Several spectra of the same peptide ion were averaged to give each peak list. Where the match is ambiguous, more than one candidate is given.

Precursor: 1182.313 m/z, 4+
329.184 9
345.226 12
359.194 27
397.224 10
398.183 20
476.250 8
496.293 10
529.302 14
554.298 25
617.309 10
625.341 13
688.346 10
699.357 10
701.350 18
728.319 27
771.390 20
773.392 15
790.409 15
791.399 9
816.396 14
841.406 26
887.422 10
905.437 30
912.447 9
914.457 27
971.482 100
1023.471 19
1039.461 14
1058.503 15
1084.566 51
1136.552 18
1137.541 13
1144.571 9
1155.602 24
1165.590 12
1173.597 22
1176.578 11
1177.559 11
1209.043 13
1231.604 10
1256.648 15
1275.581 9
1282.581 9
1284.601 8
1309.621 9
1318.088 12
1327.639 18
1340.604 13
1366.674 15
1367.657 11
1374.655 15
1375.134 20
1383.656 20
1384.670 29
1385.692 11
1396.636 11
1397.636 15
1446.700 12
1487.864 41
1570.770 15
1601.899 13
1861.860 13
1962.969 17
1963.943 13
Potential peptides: {"LTNFSNLDPDM[+15.9949]LNKPFDPN[+0.9840]NDYSIPYIWGATAIGVNGDAVDPK": 0.35, "LTNFSNLDPDM[+15.9949]LNKPFDPNN[+0.9840]DYSIPYIWGATAIGVNGDAVDPK": 0.35, "LTNFSNLDPDM[+15.9949]LN[+0.9840]KPFDPNNDYSIPYIWGATAIGVNGDAVDPK": 0.20}
Organism: Escherichia coli
Annotated peaks (best match):
329.184 9 b3
345.226 12 unassigned
359.194 27 y3
397.224 10 unassigned
398.183 20 unassigned
476.250 8 b4
496.293 10 unassigned
529.302 14 y5
554.298 25 unassigned
617.309 10 int. PYIWG
625.341 13 unassigned
688.346 10 int. PYIWGA
699.357 10 unassigned
701.350 18 y7
728.319 27 unassigned
771.390 20 unassigned
773.392 15 b7-NH3
790.409 15 b7
791.399 9 b7 M+1
816.396 14 unassigned
841.406 26 unassigned
887.422 10 b8-H2O
905.437 30 b8
912.447 9 unassigned
914.457 27 y9
971.482 100 y10
1023.471 19 unassigned
1039.461 14 unassigned
1058.503 15 unassigned
1084.566 51 y11
1136.552 18 unassigned
1137.541 13 unassigned
1144.571 9 unassigned
1155.602 24 y12
1165.590 12 unassigned
1173.597 22 unassigned
1176.578 11 unassigned
1177.559 11 unassigned
1209.043 13 unassigned
1231.604 10 unassigned
1256.648 15 y13
1275.581 9 unassigned
1282.581 9 unassigned
1284.601 8 unassigned
1309.621 9 unassigned
1318.088 12 unassigned
1327.639 18 unassigned
1340.604 13 unassigned
1366.674 15 y15-H2O
1367.657 11 y15-NH3
1374.655 15 y26 2+
1375.134 20 y26 2+ M+1
1383.656 20 unassigned
1384.670 29 unassigned
1385.692 11 unassigned
1396.636 11 unassigned
1397.636 15 unassigned
1446.700 12 unassigned
1487.864 41 unassigned
1570.770 15 y16
1601.899 13 unassigned
1861.860 13 unassigned
1962.969 17 unassigned
1963.943 13 unassigned

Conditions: Taxon: Escherichia coli. Fragmentation = HCD.